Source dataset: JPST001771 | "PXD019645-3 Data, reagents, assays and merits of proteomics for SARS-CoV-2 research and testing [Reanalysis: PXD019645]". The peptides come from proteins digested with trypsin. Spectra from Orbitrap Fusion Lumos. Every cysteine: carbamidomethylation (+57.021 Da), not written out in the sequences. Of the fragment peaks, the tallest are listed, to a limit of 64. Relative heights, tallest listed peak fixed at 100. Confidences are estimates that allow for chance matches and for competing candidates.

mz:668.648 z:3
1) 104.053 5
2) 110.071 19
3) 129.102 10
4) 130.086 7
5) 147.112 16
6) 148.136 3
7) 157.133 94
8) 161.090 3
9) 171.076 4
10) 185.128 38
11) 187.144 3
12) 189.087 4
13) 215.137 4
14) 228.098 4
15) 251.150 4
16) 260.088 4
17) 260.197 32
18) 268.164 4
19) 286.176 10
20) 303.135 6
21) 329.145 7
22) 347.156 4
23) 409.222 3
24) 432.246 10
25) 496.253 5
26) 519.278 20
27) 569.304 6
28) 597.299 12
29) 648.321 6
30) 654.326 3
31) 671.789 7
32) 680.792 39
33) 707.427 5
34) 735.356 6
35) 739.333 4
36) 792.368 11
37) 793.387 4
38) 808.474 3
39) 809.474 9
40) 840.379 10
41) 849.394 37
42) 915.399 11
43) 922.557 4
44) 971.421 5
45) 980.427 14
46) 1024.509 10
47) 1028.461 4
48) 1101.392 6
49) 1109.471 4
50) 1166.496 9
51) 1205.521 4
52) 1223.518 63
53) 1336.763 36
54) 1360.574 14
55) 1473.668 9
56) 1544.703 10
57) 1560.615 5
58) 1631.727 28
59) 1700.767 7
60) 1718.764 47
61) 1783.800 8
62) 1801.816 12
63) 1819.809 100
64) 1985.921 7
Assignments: y19 (1819.809), a2 (157.133), y13 (1223.518), y18 (1718.764), y14++ (680.792), b2 (185.128), y9 (849.394), y2 (260.197), y17 (1631.727), y5 (519.278), H immonium (110.071), y1 (147.112), y14 (1360.574), y10 (980.427), y19-H2O (1801.816), y8 (792.368), y1-H2O (129.102), y4 (432.246), y16 (1544.703), b3 (286.176), b11 (1024.509), y12 (1166.496), y15 (1473.668), y14-H2O++ (671.789), y18-H2O (1700.767), y1-NH3 (130.086), y6 (648.321), y7 (735.356), M immonium (104.053), internal TSSA (347.156), internal TS-H2O (171.076), internal TS (189.087), b3-H2O (268.164), internal LH (251.150), y13-H2O (1205.521), y11 (1109.471), internal LT (215.137), internal SGD (260.088), internal SALH (409.222), internal LT-CO (187.144), internal TS-CO (161.090)
Hits:
* ALTSSALHGGEMGGSESGDLK	99%
Modified residues: none
Calculated monoisotopic mass: 2002.9266 Da
Matched intensity: 82%
Bond coverage: 18 of 20